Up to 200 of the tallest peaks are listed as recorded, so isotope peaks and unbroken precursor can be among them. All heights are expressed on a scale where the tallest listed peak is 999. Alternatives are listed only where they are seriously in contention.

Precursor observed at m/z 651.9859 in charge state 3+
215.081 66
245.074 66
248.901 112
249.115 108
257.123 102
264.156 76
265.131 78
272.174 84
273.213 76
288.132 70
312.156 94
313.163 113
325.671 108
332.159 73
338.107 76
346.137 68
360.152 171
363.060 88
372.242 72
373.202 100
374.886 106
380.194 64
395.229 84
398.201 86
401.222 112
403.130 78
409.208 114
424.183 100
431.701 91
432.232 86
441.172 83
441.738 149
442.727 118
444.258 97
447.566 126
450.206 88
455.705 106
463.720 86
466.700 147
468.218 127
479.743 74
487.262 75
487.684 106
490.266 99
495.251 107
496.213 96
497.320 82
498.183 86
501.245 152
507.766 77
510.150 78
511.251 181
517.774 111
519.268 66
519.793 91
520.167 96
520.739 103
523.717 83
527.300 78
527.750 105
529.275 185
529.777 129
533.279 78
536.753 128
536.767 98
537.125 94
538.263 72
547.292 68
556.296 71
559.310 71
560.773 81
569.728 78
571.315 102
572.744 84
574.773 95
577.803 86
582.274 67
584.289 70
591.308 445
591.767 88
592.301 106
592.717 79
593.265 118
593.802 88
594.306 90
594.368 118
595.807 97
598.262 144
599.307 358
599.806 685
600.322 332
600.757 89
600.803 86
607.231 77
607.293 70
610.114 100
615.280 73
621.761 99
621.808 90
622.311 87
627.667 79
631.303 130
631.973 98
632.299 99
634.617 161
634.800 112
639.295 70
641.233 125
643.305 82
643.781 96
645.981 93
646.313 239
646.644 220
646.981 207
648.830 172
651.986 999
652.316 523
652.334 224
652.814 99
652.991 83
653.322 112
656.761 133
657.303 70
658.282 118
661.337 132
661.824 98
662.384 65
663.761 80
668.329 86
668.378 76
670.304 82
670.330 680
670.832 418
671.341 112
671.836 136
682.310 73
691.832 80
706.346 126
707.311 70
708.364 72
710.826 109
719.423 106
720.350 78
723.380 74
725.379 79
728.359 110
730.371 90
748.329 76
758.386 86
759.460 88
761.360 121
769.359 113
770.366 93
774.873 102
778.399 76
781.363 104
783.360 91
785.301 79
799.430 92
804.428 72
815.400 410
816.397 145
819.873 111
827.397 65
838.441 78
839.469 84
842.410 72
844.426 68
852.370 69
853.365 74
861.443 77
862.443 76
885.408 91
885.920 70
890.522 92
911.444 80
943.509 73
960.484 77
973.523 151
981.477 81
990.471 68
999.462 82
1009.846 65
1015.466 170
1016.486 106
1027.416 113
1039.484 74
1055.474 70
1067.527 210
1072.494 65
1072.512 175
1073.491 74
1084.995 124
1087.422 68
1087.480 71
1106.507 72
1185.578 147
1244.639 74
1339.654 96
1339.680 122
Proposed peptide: (cam)-KWENPGLGAESHTDSLR
Estimated confidence: 60%
Alternative assignments: KWE(cam)NPGLGAESHTDSLR, 10%
The site of the modification is ambiguous.
Neutral mass: 1952.936 Da
Labelled peaks, taking the likeliest candidate: 490.266 (y4), 591.308 (y5), 728.359 (y6), 815.400 (y7), 1015.466 (y9), 1072.512 (y10), 536.753 (y10²⁺), 1185.578 (y11), 621.808 (y12²⁺), 1339.654 (y13), 670.330 (y13²⁺), 501.245 (b3), 615.280 (b4), 769.359 (b6), 682.310 (b12²⁺), 463.720 (y8-H2O²⁺), 1055.474 (y10-NH3), 527.750 (y10-H2O²⁺), 584.289 (y11-H2O²⁺), 661.337 (y13-H2O²⁺), 661.824 (y13-NH3²⁺), 783.360 (y15-NH3²⁺), 598.262 (b4-NH3), 781.363 (b14-H2O²⁺), 645.981 (parent-H2O³⁺), 646.313 (parent-NH3³⁺), 651.986 (parent³⁺), 441.172 (int SHTD), 622.311 (y12²⁺ 13C), 646.644 (parent-NH3³⁺ 13C), 646.981 (parent-NH3³⁺ 13C2), 652.316 (parent³⁺ 13C), 670.832 (y13²⁺ 13C), 770.366 (b6 13C), 816.397 (y7 13C)

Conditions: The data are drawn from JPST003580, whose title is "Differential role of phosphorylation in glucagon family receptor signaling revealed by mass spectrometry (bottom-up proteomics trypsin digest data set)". The analysed material came from Homo sapiens. Recorded for this sample: strain: FreeStyle 293-F; material: cells; treatment: glucagon (1-29); dose: 1 µM; time: 10 min. The proteins had been digested by trypsin.